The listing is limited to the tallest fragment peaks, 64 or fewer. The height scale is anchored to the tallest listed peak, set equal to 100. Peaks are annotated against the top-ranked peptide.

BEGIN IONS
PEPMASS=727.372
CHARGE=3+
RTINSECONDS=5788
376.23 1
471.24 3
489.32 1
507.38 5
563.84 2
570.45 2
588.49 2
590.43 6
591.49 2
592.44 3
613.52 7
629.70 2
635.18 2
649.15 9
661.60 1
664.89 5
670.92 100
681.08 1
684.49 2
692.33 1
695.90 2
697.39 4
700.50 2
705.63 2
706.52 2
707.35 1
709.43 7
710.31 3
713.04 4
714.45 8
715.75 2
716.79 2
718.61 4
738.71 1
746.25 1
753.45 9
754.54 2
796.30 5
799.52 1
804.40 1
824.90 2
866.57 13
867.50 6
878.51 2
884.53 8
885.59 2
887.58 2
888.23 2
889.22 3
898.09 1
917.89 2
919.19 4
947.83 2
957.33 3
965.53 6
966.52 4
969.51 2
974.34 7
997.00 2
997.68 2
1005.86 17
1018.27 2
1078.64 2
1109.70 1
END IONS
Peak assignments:
m/z 590.43: y6+
m/z 753.45: y7+
m/z 884.53: y8+
m/z 706.52: y13++
m/z 957.33: y17++
m/z 1005.86: y18++
m/z 592.44: b11++
m/z 649.15: b12++
m/z 714.45: b13++
m/z 889.22: b16++
m/z 974.34: b18++
m/z 866.57: y8-H2O+
m/z 670.92: y12++ or y18+++
m/z 591.49: y6+ 13C
m/z 754.54: y7+ 13C
m/z 885.59: y8+ 13C
ID: VAPPFRTAEVDIMYGEGISK
Match confidence: very strong
Not ruled out: none
PTMs: none
Formula: C98H154N24O30S
Monoisotopic mass: 2179.0983 Da
Explained intensity: 61%
Cleavages seen: 9 of 19
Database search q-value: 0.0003
Source protein: Protein RecA (recA, P16971)
Position in protein: 249-268
Protein's organism: Bacillus subtilis

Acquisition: This sample is of Bacillus subtilis subsp. subtilis str. 168 origin. Conditions of this sample: strain: 168 trp+; material: cells; extract: Lys-C digest; method: LTQ Orbitrap Elite, CID. Which fragmentation method? CID. Expect fragment mass errors of up to 0.5 m/z.